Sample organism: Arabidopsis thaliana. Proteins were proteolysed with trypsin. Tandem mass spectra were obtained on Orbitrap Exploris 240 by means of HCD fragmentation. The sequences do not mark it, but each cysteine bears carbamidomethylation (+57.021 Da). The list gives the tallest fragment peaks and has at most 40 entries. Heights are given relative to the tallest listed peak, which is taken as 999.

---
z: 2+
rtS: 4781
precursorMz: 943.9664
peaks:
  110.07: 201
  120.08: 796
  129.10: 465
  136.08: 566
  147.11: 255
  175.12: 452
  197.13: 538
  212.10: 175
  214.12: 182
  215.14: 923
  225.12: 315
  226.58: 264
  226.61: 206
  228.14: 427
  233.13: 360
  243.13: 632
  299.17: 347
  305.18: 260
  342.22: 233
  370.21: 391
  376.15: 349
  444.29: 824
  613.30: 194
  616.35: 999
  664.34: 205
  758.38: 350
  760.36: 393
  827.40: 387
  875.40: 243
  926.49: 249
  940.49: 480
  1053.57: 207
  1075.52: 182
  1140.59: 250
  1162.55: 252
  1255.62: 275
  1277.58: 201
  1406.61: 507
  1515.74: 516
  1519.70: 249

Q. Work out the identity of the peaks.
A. 147.11 is y1 +K, 305.18 is y3 +AS, 664.34 is y6 +EMV, 827.40 is y7 +Y, 940.49 is y8 +L, 1053.57 is y9 +I, 1140.59 is y10 +S, 1255.62 is y11 +D, 1515.74 is y13 +PY, 758.38 is y13++, 243.13 is b2 +EL, 129.10 is y1-H2O, 225.12 is b2-H2O, 215.14 is a2, 376.15 is internal PYD, 136.08 is Y immonium

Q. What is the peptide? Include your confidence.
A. ELEPYDSILYEMVASK
Assignment confidence: 99%
Other possibilities: none found

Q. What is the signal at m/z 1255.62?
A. The peak at m/z 1255.62 belongs to y11, i.e. the last 11 residues (DSILYEMVASK), charge 1+.